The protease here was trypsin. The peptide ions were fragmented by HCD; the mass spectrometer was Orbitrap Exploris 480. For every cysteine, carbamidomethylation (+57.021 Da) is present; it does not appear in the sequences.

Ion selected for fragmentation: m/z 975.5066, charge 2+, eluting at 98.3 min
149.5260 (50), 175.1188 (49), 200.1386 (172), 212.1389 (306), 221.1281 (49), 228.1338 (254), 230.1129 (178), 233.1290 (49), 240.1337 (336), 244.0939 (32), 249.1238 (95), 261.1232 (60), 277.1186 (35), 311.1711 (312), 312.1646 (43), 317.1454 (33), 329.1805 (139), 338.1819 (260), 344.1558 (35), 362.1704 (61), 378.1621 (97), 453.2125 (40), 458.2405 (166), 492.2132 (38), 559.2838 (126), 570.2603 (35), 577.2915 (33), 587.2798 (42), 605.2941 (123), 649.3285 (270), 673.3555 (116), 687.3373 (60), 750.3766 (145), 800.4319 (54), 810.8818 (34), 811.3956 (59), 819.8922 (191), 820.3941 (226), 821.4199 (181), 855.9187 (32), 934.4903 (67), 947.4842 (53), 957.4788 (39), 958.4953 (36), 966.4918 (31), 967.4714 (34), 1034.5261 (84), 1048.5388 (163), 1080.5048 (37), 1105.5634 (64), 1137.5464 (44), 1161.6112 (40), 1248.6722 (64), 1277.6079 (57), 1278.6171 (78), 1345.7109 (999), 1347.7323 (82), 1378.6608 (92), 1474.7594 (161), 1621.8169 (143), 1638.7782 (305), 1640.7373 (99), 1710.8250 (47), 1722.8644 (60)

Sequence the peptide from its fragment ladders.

The precursor ion at m/z 975.5066 carries charge 2+, so its neutral mass is 1948.999 Da.

y ions, from the C-terminus, starting at water plus a proton (19.018):
y1 175.1188: +156.1010 = R
y2 338.1819: +163.0631 = Y
y3 453.2125: +115.0306 = D
y5 649.3285: +196.1160 = a gap, perhaps P + V
y6 750.3766: +101.0481 = T
y7 821.4199: +71.0433 = A
y8 934.4903: +113.0704 = L/I
y9 1048.5388: +114.0485 = N
y10 1161.6112: +113.0724 = L/I
y12 1345.7109: +184.0997 = a gap, perhaps P + S
y13 1474.7594: +129.0485 = E
y14 1621.8169: +147.0575 = F
y15 1722.8644: +101.0475 = T
Mass difference, last y ion to MH+: 227.14 = a gap, perhaps A + R, or L/I + N, or Q + V

b ladder, starting at 1.007 for a proton, read from the N-terminus:
b2 228.1338: +227.1265 = a gap, perhaps A + R, or L/I + N, or Q + V
b3 329.1805: +101.0467 = T
b5 605.2941: +276.1136 = a gap, perhaps E + F

So far the sequence reads <227.1265>TFE<184.0997>LNLAT<196.1160>DYR, with masses in place of the unread parts. L is written for L/I.

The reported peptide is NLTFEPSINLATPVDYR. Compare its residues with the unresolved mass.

NL accounts for the 227.1265 gap (calc. 227.127).
PS accounts for the 184.0997 gap (calc. 184.085).
PV accounts for the 196.1160 gap (calc. 196.121).
Whole peptide: calculated 1948.989 Da, measured 1948.999.

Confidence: 99%
Peak annotations: {"y1+": 175.1188, "a2+": 200.1386, "TF-CO internal": 221.1281, "b2+": 228.1338, "TF internal": 249.1238, "FE internal": 277.1186, "b3-H2O+": 311.1711, "b3+": 329.1805, "y2+": 338.1819, "TFE internal": 378.1621, "y3+": 453.2125, "b4-H2O+": 458.2405, "b5-H2O+": 587.2798, "b5+": 605.2941, "y5+": 649.3285, "y12++": 673.3555, "y6+": 750.3766, "y7+": 821.4199, "y8+": 934.4903, "precursor-H2O++": 966.4918, "y9+": 1048.5388, "y10+": 1161.6112, "y11+": 1248.6722, "y12+": 1345.7109, "y13+": 1474.7594, "y14+": 1621.8169, "y15+": 1722.8644}